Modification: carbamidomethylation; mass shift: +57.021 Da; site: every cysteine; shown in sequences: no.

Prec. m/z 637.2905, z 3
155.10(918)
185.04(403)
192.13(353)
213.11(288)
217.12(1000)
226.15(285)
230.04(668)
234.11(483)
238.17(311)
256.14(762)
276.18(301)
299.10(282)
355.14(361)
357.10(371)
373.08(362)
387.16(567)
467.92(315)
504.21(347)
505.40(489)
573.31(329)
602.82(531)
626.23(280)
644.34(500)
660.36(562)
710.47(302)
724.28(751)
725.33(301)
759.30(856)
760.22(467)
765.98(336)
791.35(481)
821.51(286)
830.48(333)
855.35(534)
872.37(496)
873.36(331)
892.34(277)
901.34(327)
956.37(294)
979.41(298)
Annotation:
155.10	y1
234.11	b2-NH3
256.14	y2
387.16	y3
505.40	y9^2
573.31	y5
626.23	y6-H2O
644.34	y6 or y11^2
759.30	y7
760.22	y7 M+1
765.98	y13^2
821.51	y14-H2O^2
830.48	y14^2
872.37	y8
873.36	y8 M+1
901.34	b7
ID: NK[+8.0142]EDQYDHLDAADMTK[+8.0142] (confidence 99%)
Mods: a heavy SILAC label on K2 and a heavy SILAC label on K16
Molecular formula: C66[13C]12H120N18[15N]4O31S
Precursor error: +0.1 ppm
Matched intensity: 44%
Protein's organism: Homo sapiens
Measured neutral mass: 1908.850 Da
Order not fixed by the main ion series: N1-K2, D4-D7, D10-A11, A12-D13

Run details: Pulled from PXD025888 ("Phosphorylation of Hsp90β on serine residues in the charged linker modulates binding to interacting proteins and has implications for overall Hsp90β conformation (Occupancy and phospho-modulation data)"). The analysed material came from Homo sapiens. Source instrument: Orbitrap Fusion. Fragment tolerance: 0.5 m/z.